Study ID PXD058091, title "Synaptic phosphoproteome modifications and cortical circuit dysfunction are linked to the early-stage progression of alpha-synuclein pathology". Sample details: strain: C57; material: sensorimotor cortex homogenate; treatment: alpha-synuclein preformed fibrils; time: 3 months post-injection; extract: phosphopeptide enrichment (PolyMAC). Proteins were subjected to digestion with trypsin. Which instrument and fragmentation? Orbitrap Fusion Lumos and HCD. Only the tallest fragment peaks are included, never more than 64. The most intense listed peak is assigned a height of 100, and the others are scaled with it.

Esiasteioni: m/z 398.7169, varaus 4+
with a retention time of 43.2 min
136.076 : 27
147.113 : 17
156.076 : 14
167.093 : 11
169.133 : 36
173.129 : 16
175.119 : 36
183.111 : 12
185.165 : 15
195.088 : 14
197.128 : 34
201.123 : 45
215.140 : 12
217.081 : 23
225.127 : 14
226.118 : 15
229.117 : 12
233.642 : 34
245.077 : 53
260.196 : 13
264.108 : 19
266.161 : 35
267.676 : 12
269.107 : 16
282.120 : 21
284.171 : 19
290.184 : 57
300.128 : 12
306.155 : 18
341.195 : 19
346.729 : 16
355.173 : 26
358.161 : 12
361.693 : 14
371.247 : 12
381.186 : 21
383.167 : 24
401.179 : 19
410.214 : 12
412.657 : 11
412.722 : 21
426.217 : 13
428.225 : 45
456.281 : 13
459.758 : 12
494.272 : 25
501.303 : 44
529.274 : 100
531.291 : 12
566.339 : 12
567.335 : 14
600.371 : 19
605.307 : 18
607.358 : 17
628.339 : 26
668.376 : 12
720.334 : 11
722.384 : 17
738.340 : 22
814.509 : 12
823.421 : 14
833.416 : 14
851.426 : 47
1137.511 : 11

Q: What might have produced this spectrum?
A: {"HKDIIDELVTSGHK": 0.99}

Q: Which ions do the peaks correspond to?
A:
147.113: y1
284.171: y2
341.195: y3
428.225: y4
529.274: y5
628.339: y6
266.161: b2
381.186: b3
494.272: b4
607.358: b5
722.384: b6
361.693: b6++
851.426: b7
426.217: b7++
410.214: y4-H2O
833.416: b7-H2O
264.108: internal-SGH-H2O
282.120: internal-SGH
358.161: internal-IDE
383.167: internal-TSGH

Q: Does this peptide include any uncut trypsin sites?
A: The missed-cleavage count is 1, with no cut after K2.

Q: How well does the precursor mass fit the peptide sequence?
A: Against the calculated m/z of 398.7164, the error is +1.2 ppm.